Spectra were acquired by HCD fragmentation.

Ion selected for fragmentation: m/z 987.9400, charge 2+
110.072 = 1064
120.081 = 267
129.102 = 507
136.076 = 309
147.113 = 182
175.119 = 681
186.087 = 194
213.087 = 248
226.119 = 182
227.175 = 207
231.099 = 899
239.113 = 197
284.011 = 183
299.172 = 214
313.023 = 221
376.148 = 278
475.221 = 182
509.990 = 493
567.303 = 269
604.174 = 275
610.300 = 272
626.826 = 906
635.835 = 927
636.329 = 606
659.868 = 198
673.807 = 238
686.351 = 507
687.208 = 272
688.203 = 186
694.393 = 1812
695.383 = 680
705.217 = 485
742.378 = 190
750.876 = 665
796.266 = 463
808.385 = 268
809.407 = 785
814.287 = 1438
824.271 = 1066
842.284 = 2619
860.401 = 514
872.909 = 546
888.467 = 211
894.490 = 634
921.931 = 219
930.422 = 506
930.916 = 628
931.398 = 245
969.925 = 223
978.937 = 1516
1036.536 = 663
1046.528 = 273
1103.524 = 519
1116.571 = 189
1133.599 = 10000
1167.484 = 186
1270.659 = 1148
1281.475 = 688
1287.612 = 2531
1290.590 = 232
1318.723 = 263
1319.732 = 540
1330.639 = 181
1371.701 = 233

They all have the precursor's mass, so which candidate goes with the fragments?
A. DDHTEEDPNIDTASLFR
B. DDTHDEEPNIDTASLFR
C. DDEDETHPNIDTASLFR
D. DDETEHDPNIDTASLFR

Which one? C, DDEDETHPNIDTASLFR.

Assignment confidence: 0.99
Peak annotations: y10 1133.599 | b7 842.284 | y6 694.393 | precursor-H2O²⁺ 978.937 | a7 814.287 | y11 1270.659 | b7-H2O 824.271 | immonium H 110.072 | y11²⁺ 635.835 | y11-H2O²⁺ 626.826 | internal ET 231.099 | y7 809.407 | b11 1281.475 | y1 175.119 | y13²⁺ 750.876 | y9 1036.536 | y16²⁺ M+1 930.916 | y15²⁺ 872.909 | y12²⁺ 686.351 | y16²⁺ 930.422 | b6 705.217 | b5 604.174 | b6-H2O 687.208 | y10²⁺ 567.303 | y14²⁺ 808.385 | immonium F 120.081 | internal ET-H2O 213.087 | y12 1371.701 | internal TH 239.113 | y10-NH3 1116.571